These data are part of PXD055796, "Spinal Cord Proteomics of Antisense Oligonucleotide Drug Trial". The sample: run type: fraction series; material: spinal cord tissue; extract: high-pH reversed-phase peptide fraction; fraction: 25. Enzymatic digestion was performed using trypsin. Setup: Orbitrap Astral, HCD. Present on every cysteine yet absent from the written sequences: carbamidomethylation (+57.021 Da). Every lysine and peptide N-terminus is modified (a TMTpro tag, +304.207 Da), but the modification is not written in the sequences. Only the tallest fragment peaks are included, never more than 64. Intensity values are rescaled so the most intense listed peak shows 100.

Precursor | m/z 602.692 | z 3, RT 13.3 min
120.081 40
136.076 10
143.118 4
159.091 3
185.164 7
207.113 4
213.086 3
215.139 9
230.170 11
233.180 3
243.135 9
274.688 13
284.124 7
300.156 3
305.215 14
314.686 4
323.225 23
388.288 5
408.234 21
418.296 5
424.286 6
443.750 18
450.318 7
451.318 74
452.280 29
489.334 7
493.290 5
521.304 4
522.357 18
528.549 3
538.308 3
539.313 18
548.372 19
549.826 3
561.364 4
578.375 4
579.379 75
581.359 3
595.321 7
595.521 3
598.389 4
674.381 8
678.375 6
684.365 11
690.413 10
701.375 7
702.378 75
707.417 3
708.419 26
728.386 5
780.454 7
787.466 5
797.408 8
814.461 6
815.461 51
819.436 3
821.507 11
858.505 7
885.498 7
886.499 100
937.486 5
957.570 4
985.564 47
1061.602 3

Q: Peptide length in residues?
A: The peptide has 11 residues.

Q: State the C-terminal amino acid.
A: Residue: lysine (K).

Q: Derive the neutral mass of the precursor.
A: It is 1805.054 Da, since (m/z − 1.00728) × 3 gives that value.

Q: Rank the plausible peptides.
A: FSYLAVIEGAK - 0.99

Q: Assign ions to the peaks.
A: 451.318 is y1 | 522.357 is y2 | 579.379 is y3 | 708.419 is y4 | 821.507 is y5 | 452.280 is b1 | 539.313 is b2 | 702.378 is b3 | 815.461 is b4 | 886.499 is b5 | 985.564 is b6 | 561.364 is y3-H2O | 690.413 is y4-H2O | 521.304 is b2-H2O | 684.365 is b3-H2O | 424.286 is a1 | 674.381 is a3 | 787.466 is a4 | 858.505 is a5 | 957.570 is a6 | 215.139 is internal IE-CO | 243.135 is internal IE | 300.156 is internal IEG | 120.081 is immonium F | 136.076 is immonium Y | 305.215 is cleaved tag